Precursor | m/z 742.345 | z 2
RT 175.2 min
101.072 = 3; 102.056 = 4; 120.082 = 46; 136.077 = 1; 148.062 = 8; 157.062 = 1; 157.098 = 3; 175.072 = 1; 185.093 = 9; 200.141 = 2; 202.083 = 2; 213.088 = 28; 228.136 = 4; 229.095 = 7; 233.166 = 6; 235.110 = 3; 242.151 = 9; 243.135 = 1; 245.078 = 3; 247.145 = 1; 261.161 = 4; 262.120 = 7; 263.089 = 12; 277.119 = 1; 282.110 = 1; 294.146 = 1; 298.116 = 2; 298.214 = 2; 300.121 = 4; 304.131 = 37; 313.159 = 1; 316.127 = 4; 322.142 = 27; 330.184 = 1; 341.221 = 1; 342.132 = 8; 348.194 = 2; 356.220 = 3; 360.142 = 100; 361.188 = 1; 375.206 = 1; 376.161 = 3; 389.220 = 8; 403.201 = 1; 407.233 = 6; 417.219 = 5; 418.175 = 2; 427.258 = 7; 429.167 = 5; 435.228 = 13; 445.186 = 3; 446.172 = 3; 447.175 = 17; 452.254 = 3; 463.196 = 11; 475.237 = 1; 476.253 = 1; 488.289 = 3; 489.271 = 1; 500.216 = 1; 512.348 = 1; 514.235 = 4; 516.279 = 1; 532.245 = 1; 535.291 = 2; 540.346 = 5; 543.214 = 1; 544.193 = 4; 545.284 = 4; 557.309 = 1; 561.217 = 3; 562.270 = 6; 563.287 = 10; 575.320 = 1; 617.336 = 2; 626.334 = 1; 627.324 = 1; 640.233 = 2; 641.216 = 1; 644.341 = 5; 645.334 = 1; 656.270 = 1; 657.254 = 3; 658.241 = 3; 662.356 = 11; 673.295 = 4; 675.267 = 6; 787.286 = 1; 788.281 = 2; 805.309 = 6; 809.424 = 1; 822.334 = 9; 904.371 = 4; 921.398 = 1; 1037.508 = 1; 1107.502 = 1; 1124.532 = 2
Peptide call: SSFLQVFNNSPDE
Probability: 0.99
Intensity explained: 87% | Organism: Homo sapiens
Peak annotations: y1 = 148.06 | y2 = 263.09 | y3 = 360.14 | y4 = 447.18 | y5 = 561.22 | y6 = 675.27 | y7 = 822.33 | y8 = 921.40 | b2 = 175.07 | b3 = 322.14 | b4 = 435.23 | b5 = 563.29 | b6 = 662.36 | b7 = 809.42 | b9 = 1037.51 | y2-H2O = 245.08 | y3-H2O = 342.13 | y4-H2O = 429.17 | y5-H2O = 543.21 | y5-NH3 = 544.19 | y6-H2O = 657.25 | y6-NH3 = 658.24 | y7-NH3 = 805.31 | y8-NH3 = 904.37 | b2-H2O = 157.06 | b3-H2O = 304.13 | b4-H2O = 417.22 | b6-H2O = 644.34 | b6-NH3 = 645.33 | a3 = 294.15 | a4 = 407.23 | a5 = 535.29 | int SP-CO = 157.10 | int SP = 185.09 | int QV-CO = 200.14 | int NS = 202.08 | int PD = 213.09 | int QV = 228.14 | int NN = 229.10 | int FL-CO = 233.17 | int SF = 235.11 | int LQ = 242.15 | int VF = 247.15 | int FL = 261.16 | int FN = 262.12 | int SPD-H2O = 282.11 | int NNS-H2O = 298.12 | int SPD = 300.12 | int NNS = 316.13 | int SFL-H2O = 330.18 | int LQV = 341.22 | int SFL = 348.19 | int VFN = 361.19 | int QVF = 375.21 | int FNN = 376.16 | int FLQ = 389.22 | int FNNS = 463.20 | int VFNN = 475.24 | int SFLQ = 476.25 | int FLQV = 488.29 | imm. Q = 101.07 | imm. E = 102.06 | imm. F = 120.08

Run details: Taxon: Homo sapiens. Experimental condition: method: Q Exactive, LC-MS/MS. The fragments were produced by HCD.